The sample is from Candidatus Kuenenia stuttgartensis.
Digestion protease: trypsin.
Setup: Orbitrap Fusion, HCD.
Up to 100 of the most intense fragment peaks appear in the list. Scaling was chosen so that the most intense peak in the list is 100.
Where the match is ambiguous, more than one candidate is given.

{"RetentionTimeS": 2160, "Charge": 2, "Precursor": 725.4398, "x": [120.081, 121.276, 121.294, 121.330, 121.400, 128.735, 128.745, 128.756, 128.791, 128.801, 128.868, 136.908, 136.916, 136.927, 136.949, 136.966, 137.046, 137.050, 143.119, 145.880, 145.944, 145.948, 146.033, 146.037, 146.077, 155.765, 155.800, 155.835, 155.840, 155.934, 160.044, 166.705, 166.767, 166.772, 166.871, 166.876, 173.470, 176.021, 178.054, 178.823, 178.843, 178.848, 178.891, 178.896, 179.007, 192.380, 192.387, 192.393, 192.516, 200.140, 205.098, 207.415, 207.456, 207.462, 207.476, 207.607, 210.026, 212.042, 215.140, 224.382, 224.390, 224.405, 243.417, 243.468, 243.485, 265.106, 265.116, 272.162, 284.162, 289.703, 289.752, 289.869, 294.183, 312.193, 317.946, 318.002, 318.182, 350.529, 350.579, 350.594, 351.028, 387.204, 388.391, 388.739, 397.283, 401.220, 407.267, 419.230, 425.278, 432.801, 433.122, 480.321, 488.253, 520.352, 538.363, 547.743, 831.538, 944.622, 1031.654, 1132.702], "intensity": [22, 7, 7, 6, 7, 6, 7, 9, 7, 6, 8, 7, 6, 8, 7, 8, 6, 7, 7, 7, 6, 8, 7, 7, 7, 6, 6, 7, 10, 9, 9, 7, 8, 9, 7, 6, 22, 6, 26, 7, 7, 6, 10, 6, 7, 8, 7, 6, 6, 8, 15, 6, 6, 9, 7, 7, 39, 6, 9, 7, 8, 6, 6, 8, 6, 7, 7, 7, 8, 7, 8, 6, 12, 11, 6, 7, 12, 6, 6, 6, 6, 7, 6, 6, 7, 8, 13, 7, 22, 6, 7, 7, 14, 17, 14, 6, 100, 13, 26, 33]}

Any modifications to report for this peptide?
None to report.

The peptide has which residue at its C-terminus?
Lysine [K].

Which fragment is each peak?
ion	m/z
y2 +FK	294.18
y3 +L	407.27
y4 +I	520.35
y7 +PTI	831.54
y8 +I	944.62
y9 +S	1031.65
y10 +T	1132.70
b2 +FG	205.10
b3 +I	318.18
b4 +T	419.23
b4-H2O	401.22
b5-H2O	488.25
GIT internal	272.16
IPT internal	312.19
IPTI internal	425.28
PTIIL internal	538.36
immonium F	120.08

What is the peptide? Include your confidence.
1. FGITSIPTIILFK (prob. 99%)

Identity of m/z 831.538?
Peak at m/z 831.538, assigned y7: the last 7 residues (PTIILFK), charge 1+.

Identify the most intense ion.
The ion y7 gives the peak at m/z 831.538; it corresponds to the last 7 residues (PTIILFK), charge 1+.

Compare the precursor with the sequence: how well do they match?
Error +0.5 ppm vs. calculated m/z 725.4394.

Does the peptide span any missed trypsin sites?
Zero missed sites.